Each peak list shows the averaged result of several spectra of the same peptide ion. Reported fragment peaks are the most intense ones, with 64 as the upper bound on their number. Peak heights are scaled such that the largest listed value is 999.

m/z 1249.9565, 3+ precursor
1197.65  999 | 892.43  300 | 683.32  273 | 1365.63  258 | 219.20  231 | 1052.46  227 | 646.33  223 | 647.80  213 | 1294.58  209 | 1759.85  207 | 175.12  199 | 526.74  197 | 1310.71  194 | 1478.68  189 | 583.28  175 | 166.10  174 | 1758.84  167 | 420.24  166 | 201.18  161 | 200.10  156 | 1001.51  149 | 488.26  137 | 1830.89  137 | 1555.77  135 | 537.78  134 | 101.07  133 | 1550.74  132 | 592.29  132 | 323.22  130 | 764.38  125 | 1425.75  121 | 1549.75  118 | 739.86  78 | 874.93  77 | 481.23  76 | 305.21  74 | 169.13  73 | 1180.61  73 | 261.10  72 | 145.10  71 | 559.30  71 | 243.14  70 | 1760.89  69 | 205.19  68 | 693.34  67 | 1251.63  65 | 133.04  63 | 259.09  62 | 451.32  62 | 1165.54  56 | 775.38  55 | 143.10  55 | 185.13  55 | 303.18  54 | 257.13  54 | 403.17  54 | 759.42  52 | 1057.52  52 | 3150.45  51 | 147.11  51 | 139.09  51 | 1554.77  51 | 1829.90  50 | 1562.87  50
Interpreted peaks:
175.12,y(1) +R
303.18,y(2) +Q
488.26,y(4) +GQ
559.30,y(5) +A
646.33,y(6) +S
759.42,y(7) +L
1001.51,y(9) +NQ
1197.65,y(11) +PV
1310.71,y(12) +I
1425.75,y(13) +D
1554.77,y(14) +E
1758.84,y(16) +GF
1829.90,y(17) +A
420.24,b(1) +(itraq8)-D
592.29,b(3) +GD
693.34,b(4) +T
764.38,b(5) +A
892.43,b(6) +Q
1052.46,b(7) +C(cam)
1165.54,b(8) +L
1294.58,b(9) +E
1365.63,b(10) +A
1478.68,b(11) +L
1549.75,b(12) +A
1180.61,y(11)-NH3
185.13,internal-AL
200.10,internal-AQ
243.14,internal-LE
257.13,internal-QQ
403.17,internal-C(cam)LE
101.07,immonium Q
133.04,immonium C(cam)
305.21,whole tag
1550.74,b(12) iso1
1759.85,y(16) iso1
Peptide call: (itraq8)-DGDTAQC(cam)LEALAQAGLAGFEDIPVNQLSAGQQR 0.99
Share of listed intensity explained: 63%; Bond coverage: 24 of 32; From protein: Cytochrome c biogenesis ATP-binding export protein CcmA (ccmA, P33931); Species: Escherichia coli; Order taken from the database: G2-D3, Q13-L16, G18-F19, P23-V24, N25-Q26, G30-Q31

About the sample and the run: The sample is from Escherichia coli. Fragmented using HCD.